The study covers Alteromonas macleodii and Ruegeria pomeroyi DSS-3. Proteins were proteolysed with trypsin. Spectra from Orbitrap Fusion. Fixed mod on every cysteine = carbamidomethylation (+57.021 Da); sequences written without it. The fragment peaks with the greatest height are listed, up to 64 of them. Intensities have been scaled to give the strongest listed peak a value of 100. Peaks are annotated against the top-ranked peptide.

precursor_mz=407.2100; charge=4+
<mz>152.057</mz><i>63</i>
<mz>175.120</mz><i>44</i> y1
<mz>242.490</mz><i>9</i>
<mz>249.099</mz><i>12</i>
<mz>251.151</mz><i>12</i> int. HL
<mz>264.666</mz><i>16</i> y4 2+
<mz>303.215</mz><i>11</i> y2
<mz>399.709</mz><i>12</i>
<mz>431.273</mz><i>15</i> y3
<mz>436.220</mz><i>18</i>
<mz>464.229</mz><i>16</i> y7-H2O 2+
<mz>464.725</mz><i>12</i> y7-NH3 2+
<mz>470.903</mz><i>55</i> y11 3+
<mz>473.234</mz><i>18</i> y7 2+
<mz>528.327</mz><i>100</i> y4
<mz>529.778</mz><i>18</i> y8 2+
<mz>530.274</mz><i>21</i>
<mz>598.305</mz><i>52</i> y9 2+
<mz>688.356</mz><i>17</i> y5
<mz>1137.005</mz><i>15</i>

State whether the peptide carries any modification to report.
Negative.

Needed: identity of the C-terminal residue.
R, arginine.

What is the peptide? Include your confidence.
SKSQHLEQCPQKR (confidence 0.99)